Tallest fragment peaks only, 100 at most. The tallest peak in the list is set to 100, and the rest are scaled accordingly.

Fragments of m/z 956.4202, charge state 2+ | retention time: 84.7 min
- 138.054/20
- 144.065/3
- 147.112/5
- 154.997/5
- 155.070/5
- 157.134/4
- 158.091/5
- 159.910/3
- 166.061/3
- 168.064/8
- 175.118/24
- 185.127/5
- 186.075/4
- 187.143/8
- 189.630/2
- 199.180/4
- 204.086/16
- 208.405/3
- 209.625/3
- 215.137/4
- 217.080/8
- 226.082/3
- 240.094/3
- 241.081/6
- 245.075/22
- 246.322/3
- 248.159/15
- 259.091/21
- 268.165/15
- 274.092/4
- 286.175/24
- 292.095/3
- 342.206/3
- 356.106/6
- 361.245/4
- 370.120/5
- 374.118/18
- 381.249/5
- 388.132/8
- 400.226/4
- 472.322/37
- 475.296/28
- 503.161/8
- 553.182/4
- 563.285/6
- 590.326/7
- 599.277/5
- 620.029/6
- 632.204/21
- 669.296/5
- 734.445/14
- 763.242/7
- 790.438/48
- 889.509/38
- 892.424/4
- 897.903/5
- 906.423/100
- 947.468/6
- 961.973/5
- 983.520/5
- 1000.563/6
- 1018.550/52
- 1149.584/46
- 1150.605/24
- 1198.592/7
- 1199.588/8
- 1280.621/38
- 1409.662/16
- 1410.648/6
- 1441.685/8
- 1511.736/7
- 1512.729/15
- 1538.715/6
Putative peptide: DEEEEMMEVSLDATKR
Confidence in the match: 99%
Not ruled out: none close
Formula: C76H126N20O33S2 | Mass error: +1.1 ppm | Intensity explained: 48% | Backbone bonds with an ion: 11 of 15 | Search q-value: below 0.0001 | Organism: Homo sapiens | Residues whose order the peaks leave open: D1-E2, S10-L11, A13-K15
Fragment annotation: 1018.550 [y9] | 790.438 [y7] | 1149.584 [y10] | 1280.621 [y11] | 889.509 [y8] | 475.296 [y4] | 175.118 [y1] | 245.075 [b2] | 259.091 [internal EE] | 632.204 [b5] | 374.118 [b3] | 1409.662 [y12] | 217.080 [a2] | 503.161 [b4] | 388.132 [internal EEE] | 763.242 [b6] | 590.326 [y5] | 356.106 [b3-H2O] | 241.081 [internal EE-H2O] | 1538.715 [y13] | 370.120 [internal EEE-H2O] | 158.091 [y1-NH3]

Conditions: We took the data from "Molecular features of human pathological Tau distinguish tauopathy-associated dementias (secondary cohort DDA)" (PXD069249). The sample is from Homo sapiens. Recorded for this sample: material: brain tissue, Brodmann area 39; extract: sarkosyl-insoluble fraction; clinical group: progressive supranuclear palsy. Digested with trypsin. The spectra come from Q Exactive HF, and fragmentation was by HCD.